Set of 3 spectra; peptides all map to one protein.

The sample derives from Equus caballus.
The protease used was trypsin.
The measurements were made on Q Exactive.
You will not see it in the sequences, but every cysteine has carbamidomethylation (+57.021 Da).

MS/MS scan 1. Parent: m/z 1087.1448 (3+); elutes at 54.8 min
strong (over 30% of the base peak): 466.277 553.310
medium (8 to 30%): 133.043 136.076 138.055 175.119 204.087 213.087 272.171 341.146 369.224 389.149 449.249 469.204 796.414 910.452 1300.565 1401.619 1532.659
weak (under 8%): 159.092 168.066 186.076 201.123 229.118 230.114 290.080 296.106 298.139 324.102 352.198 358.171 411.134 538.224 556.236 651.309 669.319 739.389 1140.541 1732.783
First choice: VECYSGYSLPDQQSLMTCTENGWSPPPR
Estimated confidence: almost certain, 99%
Matched peaks: 466.277 y4, 553.310 y5, 341.146 internal PDQ, 369.224 y3, 133.043 immonium C(cam), 136.076 immonium Y, 910.452 y8, 175.119 y1, 469.204 internal PDQQ, 1401.619 y12, 389.149 b3, 1532.659 y13, 1300.565 y11, 796.414 y7, 272.171 y2, 449.249 y4-NH3, 213.087 internal PD, 229.118 b2, 352.198 y3-NH3, 1140.541 y10, 201.123 a2, 556.236 internal PDQQS, 739.389 y6, 669.319 internal PDQQSL, 290.080 internal EC, 324.102 internal CY, 159.092 immonium W, 1732.783 y15, 296.106 internal CY-CO, 411.134 internal CYS

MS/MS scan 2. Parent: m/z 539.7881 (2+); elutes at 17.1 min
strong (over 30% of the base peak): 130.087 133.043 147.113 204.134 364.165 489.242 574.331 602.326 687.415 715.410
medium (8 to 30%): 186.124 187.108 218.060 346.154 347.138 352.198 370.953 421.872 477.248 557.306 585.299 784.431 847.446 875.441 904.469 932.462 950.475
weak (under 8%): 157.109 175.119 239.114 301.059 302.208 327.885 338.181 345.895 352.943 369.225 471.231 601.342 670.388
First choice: RSTGSIICGK
Estimated confidence: almost certain, 99%
Matched peaks: 602.326 b6, 364.165 y3, 687.415 a7, 204.134 y2, 574.331 a6, 715.410 b7, 147.113 y1, 133.043 immonium C(cam), 130.087 y1-NH3, 489.242 b5, 186.124 y2-H2O, 847.446 a8, 875.441 b8, 218.060 internal CG, 347.138 y3-NH3, 904.469 a9, 477.248 y4, 346.154 y3-H2O, 932.462 b9, 187.108 y2-NH3, 585.299 b6-NH3, 471.231 b5-H2O

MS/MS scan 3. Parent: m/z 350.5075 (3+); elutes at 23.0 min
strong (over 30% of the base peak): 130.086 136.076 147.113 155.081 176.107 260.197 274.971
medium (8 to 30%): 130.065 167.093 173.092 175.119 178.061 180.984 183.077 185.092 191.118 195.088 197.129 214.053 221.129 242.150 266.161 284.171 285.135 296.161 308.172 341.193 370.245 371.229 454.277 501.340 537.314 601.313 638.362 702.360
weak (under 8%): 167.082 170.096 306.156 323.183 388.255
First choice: EAFTM[+15.9949]IGHK
Estimated confidence: almost certain, 99%
Matched peaks: 147.113 y1, 130.086 y1-NH3, 454.277 y4, 341.193 y3, 183.077 b2-H2O, 638.362 y6-CH4SO, 308.172 internal IGH, 537.314 y5-CH4SO, 173.092 a2, 601.313 y5, 284.171 y2, 702.360 y6, 266.161 y2-H2O, 323.183 y3-H2O

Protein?
Complement factor H (CFH, F7E3H8).

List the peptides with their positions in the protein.
VECYSGYSLPDQQSLMTCTENGWSPPPR (422-449), RSTGSIICGK (554-563), EAFTMIGHK (729-737).

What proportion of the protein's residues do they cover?
Covered residues: 47/1192 (4%).